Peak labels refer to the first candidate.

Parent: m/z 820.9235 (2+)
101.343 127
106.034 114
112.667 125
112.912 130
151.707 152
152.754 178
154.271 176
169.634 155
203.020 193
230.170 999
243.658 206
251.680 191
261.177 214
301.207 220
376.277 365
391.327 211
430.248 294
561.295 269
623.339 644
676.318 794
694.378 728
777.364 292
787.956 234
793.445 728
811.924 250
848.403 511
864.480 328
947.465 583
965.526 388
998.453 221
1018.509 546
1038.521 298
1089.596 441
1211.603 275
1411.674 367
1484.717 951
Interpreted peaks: 230.170 [cleaved tag] | 301.207 [b1] | 376.277 [y1] | 430.248 [b2] | 561.295 [b3] | 623.339 [y3] | 676.318 [b4] | 694.378 [y4] | 777.364 [b5] | 793.445 [y5] | 811.924 [parent-H2O^2+] | 848.403 [b6] | 864.480 [y6] | 947.465 [b7] | 965.526 [y7] | 1018.509 [b8] | 1211.603 [y9]
First choice: (tmt)-AEMDTAVASC(cam)K(tmt) (confidence 0.99)
Chemical formula: C62[13C]8H119N15[15N]2O23S2 | Monoisotopic mass: 1639.8315 Da | Explained intensity: 64% | Bonds covered: 9 of 10 | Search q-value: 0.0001 | From protein: methylmalonate-semialdehyde dehydrogenase (CoA acylating) (ALDH6A1, A0ABI8AAA9) | Neutral mass: 1639.832 Da | Order not fixed by the main ion series: S9-C10

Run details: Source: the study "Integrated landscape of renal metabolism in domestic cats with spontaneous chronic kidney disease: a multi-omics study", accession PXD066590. The biological material was derived from Felis catus. Sample conditions: material: kidney medulla. The enzyme used for digestion was trypsin. The mass spectrometer was Orbitrap Fusion Lumos.